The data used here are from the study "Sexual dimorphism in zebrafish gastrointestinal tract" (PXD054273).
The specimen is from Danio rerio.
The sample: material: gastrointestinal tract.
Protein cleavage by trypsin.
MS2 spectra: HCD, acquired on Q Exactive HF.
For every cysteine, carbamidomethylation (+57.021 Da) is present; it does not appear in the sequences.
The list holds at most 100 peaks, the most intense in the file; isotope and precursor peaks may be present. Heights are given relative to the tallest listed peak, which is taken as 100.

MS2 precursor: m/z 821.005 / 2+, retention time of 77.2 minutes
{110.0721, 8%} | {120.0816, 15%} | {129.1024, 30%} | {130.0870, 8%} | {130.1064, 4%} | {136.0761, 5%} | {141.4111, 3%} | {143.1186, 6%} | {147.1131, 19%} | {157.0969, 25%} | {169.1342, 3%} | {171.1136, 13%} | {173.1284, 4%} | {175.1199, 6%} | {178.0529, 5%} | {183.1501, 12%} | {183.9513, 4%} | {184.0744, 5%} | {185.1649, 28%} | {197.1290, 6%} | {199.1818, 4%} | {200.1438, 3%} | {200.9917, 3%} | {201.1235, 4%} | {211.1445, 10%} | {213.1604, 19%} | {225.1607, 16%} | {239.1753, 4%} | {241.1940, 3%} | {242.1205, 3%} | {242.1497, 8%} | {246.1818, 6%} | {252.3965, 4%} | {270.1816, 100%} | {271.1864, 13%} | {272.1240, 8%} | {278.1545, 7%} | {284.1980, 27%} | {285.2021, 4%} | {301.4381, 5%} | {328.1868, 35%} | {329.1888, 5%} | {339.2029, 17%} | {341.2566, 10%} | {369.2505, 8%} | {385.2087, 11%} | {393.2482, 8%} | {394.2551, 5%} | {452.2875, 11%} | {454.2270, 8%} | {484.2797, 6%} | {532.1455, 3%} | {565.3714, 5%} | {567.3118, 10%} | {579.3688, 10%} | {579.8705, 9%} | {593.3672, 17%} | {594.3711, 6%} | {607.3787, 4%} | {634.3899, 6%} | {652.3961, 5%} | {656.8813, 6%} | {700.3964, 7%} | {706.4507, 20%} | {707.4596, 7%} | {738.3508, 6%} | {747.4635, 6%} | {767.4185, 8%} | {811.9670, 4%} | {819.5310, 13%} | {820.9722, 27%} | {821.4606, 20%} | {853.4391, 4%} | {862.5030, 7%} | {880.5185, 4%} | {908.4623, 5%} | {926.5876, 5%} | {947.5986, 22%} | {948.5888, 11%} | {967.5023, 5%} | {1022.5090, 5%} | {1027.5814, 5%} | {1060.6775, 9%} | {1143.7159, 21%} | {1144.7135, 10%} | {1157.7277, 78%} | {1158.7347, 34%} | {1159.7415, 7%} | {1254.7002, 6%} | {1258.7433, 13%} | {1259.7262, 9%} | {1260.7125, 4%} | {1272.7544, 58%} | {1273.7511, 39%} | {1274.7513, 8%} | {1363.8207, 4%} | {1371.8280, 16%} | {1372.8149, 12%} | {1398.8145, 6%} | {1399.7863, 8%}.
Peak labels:
- 147.1131: y1 +K
- 246.1818: y2 +V
- 393.2482: y3 +F
- 593.3672: y5 +SL
- 706.4507: y6 +I
- 947.5986: y8 +QI
- 1060.6775: y9 +I
- 1157.7277: y10 +P
- 579.3688: y10²⁺
- 1272.7544: y11 +D
- 1371.8280: y12 +V
- 157.0969: b2 +GV
- 270.1816: b3 +L
- 369.2505: b4 +V
- 484.2797: b5 +D
- 130.0870: y1-NH3
- 129.1024: a2
- 341.2566: a4
- 173.1284: IS-CO internal
- 183.1501: PI-CO internal
- 185.1649: VL-CO internal
- 201.1235: IS internal
- 211.1445: PI internal
- 213.1604: VL internal
- 242.1497: IQ internal
- 328.1868: LVD internal
- 339.2029: PIQ internal
- 452.2875: PIQI internal
- 454.2270: DPIQ internal
- 565.3714: PIQII internal
- 120.0816: imm F
- 130.1064: a2 isotope
- 271.1864: b3 isotope
- 329.1888: LVD internal isotope
- 394.2551: y3 isotope
- 579.8705: y10²⁺ isotope
- 594.3711: y5 isotope
- 707.4596: y6 isotope
- 1158.7347: y10 isotope
- 1159.7415: y10 2nd isotope
- 1273.7511: y11 isotope
- 1274.7513: y11 2nd isotope
First choice: GVLVDPIQIISLFVK (almost certain, 99%)
Formula: C79H133N17O20; Calculated mass: 1639.9913 Da; Backbone bonds with an ion: 11 of 14; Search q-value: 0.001; Organism: Danio rerio; Precursor neutral mass: 1639.995 Da; Peptide ends: one end was not made by the enzyme